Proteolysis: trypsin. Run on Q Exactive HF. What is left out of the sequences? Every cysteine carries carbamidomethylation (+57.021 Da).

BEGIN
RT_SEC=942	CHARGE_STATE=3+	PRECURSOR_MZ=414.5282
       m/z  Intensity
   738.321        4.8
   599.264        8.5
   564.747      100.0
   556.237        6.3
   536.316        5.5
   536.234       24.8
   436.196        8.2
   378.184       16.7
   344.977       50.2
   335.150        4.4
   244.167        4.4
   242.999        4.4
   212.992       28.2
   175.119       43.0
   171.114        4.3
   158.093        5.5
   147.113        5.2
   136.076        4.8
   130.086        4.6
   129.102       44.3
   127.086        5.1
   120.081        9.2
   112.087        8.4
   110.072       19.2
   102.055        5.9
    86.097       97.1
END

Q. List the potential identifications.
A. LGSNDRYTCR [secure]

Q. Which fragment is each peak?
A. 175.12 [y1], 335.15 [y2], 436.20 [y3], 599.26 [y4], 378.18 [y5++], 536.23 [y8++], 564.75 [y9++], 171.11 [b2], 158.09 [y1-NH3], 556.24 [y9-NH3++], 86.10 [imm. L/I], 112.09 [imm. R-NH3], 136.08 [imm. Y]

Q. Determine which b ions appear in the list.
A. b2.

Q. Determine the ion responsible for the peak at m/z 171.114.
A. m/z 171.114 is assigned as b2, that is, the first 2 residues (LG), charge 1+.